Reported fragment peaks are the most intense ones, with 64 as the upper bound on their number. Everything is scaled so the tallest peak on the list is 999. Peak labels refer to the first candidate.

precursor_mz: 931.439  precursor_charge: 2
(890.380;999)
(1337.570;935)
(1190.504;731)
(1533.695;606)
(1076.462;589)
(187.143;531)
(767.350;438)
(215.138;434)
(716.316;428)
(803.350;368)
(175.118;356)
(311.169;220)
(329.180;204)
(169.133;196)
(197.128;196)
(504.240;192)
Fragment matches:
y1 175.118
a2 187.143
b2-H2O 197.128
b2 215.138
b3-H2O 311.169
b3 329.180
y4 504.240
y6 716.316
y13^2 767.350
y7 803.350
y8 890.380
y9 1076.462
y10 1190.504
y11 1337.570
y13 1533.695
Rank 1: TLNPVFNWSSPDEAER
Reliability: 99%
Molecular formula: C82H120N22O28 | Theoretical neutral mass: 1860.8642 Da | Bond coverage: 10 of 15 | Neutral mass: 1860.863 Da

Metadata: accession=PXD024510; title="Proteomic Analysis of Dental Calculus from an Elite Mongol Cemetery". Proteins were digested with trypsin. The instrument in this experiment was Q Exactive.